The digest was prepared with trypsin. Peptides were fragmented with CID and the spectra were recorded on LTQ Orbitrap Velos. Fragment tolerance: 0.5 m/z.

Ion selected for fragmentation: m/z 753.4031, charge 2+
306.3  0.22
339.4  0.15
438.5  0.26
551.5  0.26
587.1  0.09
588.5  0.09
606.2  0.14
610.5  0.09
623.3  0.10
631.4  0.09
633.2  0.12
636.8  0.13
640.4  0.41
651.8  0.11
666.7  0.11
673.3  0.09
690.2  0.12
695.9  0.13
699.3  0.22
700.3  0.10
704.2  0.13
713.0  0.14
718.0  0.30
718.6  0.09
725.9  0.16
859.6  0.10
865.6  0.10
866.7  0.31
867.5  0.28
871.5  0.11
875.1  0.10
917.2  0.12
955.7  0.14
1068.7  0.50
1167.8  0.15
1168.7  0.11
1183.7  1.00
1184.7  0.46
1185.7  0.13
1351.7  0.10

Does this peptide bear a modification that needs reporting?
Yes (a heavy SILAC label on K2 and a heavy SILAC label on K13).

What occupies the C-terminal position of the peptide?
Lysine, symbol K.

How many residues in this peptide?
13 residues.

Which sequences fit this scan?
WK[+8.0142]DSDEADLVLAK[+8.0142]
Posterior probability: 0.99

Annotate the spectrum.
ion	m/z
b(2)-NH3+	306.3
y(3)+	339.4
y(4)+	438.5
y(5)+	551.5
b(5)-NH3+	623.3
b(5)+	640.4
y(6)+	666.7
y(8)+	866.7
y(10)+	1068.7
b(10)+	1167.8
b(10)+ iso1	1168.7
y(11)+	1183.7
y(11)+ iso1	1184.7
b(12)+	1351.7

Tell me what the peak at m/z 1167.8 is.
m/z 1167.8 is due to b(10)+, that is, the first 10 residues (WKDSDEADLV), charge 1+.

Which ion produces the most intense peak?
m/z 1183.7 is due to y(11)+, that is, the last 11 residues (DSDEADLVLAK), charge 1+.